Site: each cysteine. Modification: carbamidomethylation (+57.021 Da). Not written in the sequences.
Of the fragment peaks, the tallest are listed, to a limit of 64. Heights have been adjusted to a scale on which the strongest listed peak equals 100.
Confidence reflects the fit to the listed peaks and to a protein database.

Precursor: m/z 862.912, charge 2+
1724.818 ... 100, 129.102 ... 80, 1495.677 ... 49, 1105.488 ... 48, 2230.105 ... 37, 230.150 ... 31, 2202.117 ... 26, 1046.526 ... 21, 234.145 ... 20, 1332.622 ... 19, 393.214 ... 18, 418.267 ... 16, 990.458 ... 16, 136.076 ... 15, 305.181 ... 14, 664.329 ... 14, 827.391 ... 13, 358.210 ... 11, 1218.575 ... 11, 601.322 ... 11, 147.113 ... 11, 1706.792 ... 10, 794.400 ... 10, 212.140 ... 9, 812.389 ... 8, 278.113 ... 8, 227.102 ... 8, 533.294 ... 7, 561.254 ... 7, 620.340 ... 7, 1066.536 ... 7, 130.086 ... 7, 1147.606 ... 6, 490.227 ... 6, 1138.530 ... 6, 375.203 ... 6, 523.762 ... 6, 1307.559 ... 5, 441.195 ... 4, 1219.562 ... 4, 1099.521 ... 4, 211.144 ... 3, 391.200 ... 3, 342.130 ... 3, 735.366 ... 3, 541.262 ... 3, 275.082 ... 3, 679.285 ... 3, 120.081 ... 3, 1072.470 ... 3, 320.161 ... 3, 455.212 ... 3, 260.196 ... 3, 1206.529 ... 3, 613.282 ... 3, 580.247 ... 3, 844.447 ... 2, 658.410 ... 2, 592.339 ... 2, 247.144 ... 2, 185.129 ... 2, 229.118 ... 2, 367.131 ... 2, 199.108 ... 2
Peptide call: TKYNIDYYMDLASK
Confidence in the match: high
Mods: none | Formula: C78H117N17O25S | Calculated monoisotopic mass: 1723.8127 Da | Backbone bonds with an ion: 13 of 13 | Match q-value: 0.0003 | Protein match: Pyruvate carboxylase (NEMVEDRAFT_v1g178585, A7RIZ1) | Organism: Nematostella vectensis | Observed mass: 1723.809 Da
Ions assigned:
y1 147.113
y2 234.145
y3 305.181
y4 418.267
y5 533.294
y6 664.329
y7 827.391
y8 990.458
y9 1105.488
y10 1218.575
y11 1332.622
y12 1495.677
y13²⁺ 812.389
b2 230.150
b3 393.214
b5 620.340
b6 735.366
b10 1307.559
y1-H2O 129.102
y1-NH3 130.086
b2-H2O 212.140
b3-H2O 375.203
b4-NH3 490.227
prec 1724.818
LA internal 185.129
ID internal 229.118
YN internal 278.113
YNI internal 391.200
immonium Y 136.076

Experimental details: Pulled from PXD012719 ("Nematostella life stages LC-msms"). The sample comes from Nematostella vectensis. The enzyme used for digestion was trypsin. Analysis was carried out on Q Exactive. Fragment peaks have been charge-reduced to 1+ wherever their charge could be determined.